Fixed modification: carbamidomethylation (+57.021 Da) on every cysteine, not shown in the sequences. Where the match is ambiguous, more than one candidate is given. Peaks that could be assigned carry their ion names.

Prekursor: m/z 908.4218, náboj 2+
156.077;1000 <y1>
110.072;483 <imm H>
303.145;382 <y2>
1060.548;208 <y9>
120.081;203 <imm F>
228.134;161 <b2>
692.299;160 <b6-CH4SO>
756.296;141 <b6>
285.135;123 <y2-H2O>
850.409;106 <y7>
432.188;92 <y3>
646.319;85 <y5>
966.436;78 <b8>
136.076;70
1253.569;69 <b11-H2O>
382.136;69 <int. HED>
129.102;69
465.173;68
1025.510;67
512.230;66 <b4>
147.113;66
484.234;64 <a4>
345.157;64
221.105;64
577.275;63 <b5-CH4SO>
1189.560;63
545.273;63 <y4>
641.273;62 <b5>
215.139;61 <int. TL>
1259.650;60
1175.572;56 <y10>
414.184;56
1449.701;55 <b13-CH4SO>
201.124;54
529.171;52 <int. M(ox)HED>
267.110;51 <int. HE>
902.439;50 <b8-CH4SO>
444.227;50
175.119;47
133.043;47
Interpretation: VQM(ox)HEDPIGFTLEFH [0.98]
Calculated monoisotopic mass: 1814.8298 Da

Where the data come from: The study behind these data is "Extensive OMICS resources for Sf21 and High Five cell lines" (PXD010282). Species listed for the study: Spodoptera frugiperda and Trichoplusia ni. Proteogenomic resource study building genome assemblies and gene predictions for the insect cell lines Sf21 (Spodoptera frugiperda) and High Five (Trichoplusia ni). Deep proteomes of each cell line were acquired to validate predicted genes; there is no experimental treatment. Sample details: strain: Sf21; material: cells; extract: tryptic peptides, high pH reversed-phase prefractionated; method: MaxQuant Andromeda peak list, HCD FTMS. The digesting enzyme was trypsin. Where isotope peaks gave a fragment's charge, it was converted to its singly charged m/z.